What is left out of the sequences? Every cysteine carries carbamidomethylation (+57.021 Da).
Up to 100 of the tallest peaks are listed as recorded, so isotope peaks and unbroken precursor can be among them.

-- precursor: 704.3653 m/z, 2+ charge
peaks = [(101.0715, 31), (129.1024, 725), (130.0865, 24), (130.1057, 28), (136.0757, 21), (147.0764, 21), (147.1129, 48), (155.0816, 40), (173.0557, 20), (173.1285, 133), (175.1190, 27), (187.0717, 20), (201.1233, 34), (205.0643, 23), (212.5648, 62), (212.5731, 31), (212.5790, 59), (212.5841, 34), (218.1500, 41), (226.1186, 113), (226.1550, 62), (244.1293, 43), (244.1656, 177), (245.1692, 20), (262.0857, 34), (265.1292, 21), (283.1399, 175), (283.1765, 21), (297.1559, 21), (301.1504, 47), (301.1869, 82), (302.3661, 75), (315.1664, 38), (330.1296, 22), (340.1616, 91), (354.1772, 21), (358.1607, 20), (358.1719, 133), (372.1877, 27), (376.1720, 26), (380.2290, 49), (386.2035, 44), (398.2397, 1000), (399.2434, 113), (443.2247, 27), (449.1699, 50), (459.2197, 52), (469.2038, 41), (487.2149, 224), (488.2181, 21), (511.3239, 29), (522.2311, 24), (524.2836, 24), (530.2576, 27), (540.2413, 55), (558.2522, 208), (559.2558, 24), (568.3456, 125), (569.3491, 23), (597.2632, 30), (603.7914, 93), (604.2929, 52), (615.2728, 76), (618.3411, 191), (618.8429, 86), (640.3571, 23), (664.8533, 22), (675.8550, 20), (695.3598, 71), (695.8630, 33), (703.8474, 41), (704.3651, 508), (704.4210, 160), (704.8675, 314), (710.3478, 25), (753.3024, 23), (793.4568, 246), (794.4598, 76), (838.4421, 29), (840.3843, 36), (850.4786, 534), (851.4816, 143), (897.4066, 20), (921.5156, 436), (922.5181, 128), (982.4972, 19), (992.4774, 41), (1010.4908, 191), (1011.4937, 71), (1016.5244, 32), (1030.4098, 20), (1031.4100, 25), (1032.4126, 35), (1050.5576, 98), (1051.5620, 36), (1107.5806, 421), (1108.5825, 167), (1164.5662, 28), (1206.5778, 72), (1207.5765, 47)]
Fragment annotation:
101.0715: imm(Q)
129.1024: y1-H2O
130.0865: y1-NH3
130.1057: y1-H2O isotope
147.1129: y1
155.0816: GP internal
173.0557: b2
187.0717: GE internal
226.1186: PQ internal
226.1550: y2-H2O
244.1293: DK internal
244.1656: y2
245.1692: y2 isotope
283.1399: b3-H2O
283.1765: y3-H2O
297.1559: KGE-H2O internal
301.1504: b3
301.1869: y3
315.1664: KGE internal
340.1616: b4-H2O
354.1772: AGPQ internal
358.1719: b4
380.2290: y4-H2O
386.2035: KGEA internal
398.2397: y4
399.2434: y4 isotope
459.2197: a5
469.2038: b5-H2O
487.2149: b5
488.2181: b5 isotope
511.3239: y5
530.2576: a6
540.2413: b6-H2O
558.2522: b6
559.2558: b6 isotope
568.3456: y6
569.3491: y6 isotope
597.2632: b7-H2O
615.2728: b7
618.3411: y13 2+
618.8429: y13 2+ isotope
675.8550: y14 2+
695.3598: p-H2O 2+
695.8630: p-H2O 2+ isotope
704.3651: p 2+
704.8675: p 2+ isotope
793.4568: y8
794.4598: y8 isotope
840.3843: b9
850.4786: y9
851.4816: y9 isotope
897.4066: b10
921.5156: y10
922.5181: y10 isotope
982.4972: a11
992.4774: b11-H2O
1010.4908: b11
1011.4937: b11 isotope
1050.5576: y11
1051.5620: y11 isotope
1107.5806: y12
1108.5825: y12 isotope
1164.5662: b13
Candidate peptides: {"GDKGEAGPQGLPGPK": 0.99}
Modifications: none | Mass error: +0.5 ppm | Intensity explained: 84% | Bonds covered: 13 of 14 | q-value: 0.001 | Residues the ladder does not order: P8-Q9

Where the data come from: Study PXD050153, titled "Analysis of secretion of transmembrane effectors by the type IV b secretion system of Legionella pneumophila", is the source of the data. The specimen is from Legionella pneumophila. Proteins were subjected to digestion with trypsin. Which instrument and fragmentation? Q Exactive and HCD.